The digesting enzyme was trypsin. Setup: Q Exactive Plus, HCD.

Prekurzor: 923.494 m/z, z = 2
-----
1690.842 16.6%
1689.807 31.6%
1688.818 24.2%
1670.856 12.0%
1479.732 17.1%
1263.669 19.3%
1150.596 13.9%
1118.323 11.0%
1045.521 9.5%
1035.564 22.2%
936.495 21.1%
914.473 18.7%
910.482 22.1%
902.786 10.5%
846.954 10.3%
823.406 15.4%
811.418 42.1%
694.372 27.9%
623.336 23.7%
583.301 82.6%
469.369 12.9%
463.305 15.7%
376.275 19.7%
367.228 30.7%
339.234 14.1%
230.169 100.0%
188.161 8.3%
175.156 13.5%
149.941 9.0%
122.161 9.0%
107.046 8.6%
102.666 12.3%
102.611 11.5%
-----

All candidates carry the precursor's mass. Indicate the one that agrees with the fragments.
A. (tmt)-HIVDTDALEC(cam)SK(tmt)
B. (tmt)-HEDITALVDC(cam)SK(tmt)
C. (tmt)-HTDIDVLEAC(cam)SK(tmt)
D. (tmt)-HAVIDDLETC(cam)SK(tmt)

Option C: (tmt)-HTDIDVLEAC(cam)SK(tmt). b and y ions matched: 7 for A, 5 for B, 14 for C and 5 for D.

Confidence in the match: firm, 99%
Fragment ions:
376.28 y1
463.31 y2
623.34 y3
694.37 y4
823.41 y5
936.50 y6
1035.56 y7
1150.60 y8
1263.67 y9
1479.73 y11
367.23 b1
583.30 b3
811.42 b5
910.48 b6
339.23 a1
914.47 parent-H2O++
230.17 cleaved tag